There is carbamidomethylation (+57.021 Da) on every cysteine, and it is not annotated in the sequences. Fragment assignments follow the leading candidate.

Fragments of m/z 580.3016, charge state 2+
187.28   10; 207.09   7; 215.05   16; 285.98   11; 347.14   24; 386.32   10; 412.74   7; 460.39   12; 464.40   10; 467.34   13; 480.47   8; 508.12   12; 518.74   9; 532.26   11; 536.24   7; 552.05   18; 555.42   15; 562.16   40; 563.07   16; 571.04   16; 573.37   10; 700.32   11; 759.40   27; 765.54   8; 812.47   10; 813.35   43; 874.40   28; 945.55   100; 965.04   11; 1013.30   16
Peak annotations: 347.14: y3, 460.39: y4, 573.37: y5, 759.40: y6, 874.40: y7, 945.55: y8, 215.05: b2, 285.98: b3, 700.32: b6, 813.35: b7, 1013.30: b9, 464.40: y8-H2O++
Leading candidate: DVADWILAEK (confident, 99%)
Matched intensity: 57%; Bond coverage: 7 of 9; Residues the ladder does not order: D1-V2, A8-E9

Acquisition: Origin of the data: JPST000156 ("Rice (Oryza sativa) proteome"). The specimen is from Oryza sativa. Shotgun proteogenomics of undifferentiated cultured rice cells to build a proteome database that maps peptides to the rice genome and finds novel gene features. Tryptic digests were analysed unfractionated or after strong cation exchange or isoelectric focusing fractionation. Sample details: material: undifferentiated cultured cells; extract: tryptic digest; fraction: IEF fraction 1. The peptides result from digestion with trypsin. Measured on LTQ Orbitrap. Fragment tolerance: 0.5 m/z.